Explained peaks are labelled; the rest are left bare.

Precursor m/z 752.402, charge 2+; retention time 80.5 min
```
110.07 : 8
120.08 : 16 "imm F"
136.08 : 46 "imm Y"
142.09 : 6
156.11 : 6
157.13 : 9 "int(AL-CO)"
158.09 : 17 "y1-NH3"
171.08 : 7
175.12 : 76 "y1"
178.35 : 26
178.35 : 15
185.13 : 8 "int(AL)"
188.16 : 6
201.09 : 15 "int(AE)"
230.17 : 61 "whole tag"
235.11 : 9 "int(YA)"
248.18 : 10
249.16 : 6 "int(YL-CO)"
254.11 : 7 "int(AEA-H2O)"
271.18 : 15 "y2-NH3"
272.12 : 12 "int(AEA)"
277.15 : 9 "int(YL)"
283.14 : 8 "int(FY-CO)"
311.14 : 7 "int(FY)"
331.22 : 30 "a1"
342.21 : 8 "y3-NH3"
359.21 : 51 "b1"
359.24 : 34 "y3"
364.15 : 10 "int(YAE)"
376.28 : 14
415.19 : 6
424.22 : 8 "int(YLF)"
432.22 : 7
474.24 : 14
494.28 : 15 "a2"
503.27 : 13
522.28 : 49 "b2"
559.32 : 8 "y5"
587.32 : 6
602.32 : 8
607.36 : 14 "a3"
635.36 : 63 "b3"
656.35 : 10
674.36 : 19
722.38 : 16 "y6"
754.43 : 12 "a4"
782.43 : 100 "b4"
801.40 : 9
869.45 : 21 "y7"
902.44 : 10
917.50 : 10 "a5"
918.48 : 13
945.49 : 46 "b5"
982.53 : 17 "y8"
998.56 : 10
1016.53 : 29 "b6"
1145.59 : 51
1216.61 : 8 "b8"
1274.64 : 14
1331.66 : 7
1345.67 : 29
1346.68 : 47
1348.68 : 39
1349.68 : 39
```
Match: [+229.1629]-EYLFYAEALR 99%
PTMs: a TMT 6/10/11-plex tag on the N-terminus; Molecular formula: C69[13C]4H107N14[15N]O19; Cleavages seen: 9 of 9; Observed mass: 1502.789 Da; Residues the ladder does not order: none

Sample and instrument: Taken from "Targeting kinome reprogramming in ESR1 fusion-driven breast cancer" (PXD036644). Species listed for the study: Homo sapiens and Mus musculus. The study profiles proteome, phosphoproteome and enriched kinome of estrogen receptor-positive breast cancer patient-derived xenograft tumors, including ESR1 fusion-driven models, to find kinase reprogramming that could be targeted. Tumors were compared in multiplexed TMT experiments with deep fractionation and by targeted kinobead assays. The sample: material: patient-derived xenograft tumor; clinical group: ER-positive breast cancer; fraction: 05. Peptides were produced with trypsin as the protease. The instrument in this experiment was LTQ Orbitrap; ions were fragmented by HCD.